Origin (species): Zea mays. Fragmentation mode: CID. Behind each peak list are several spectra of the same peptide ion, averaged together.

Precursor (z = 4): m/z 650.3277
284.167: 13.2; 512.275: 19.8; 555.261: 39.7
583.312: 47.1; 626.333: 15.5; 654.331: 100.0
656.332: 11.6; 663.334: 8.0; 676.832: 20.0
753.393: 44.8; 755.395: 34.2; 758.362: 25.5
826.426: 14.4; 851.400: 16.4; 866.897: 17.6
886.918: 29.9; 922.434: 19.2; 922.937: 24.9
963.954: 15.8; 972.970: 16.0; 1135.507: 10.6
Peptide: RPDWVVLDSFHYWAATAAVEHK
Probability: 99%
Theoretical neutral mass: 2597.2815 Da
Intensity explained: 92%
Bond coverage: 12 of 21
Order taken from the database: R1-W4, D8-H11, T16-A17, V19-E20, H21-K22
Annotation:
284.167 → y2
512.275 → y4
583.312 → y5
755.395 → y7
826.426 → y8
866.897 → y15 2+
555.261 → b4
654.331 → b5
753.393 → b6
676.832 → b11 2+
758.362 → b12 2+
851.400 → b13 2+
886.918 → b14 2+
922.434 → b15 2+
963.954 → b16-H2O 2+
626.333 → a5
922.937 → b15 2+ 13C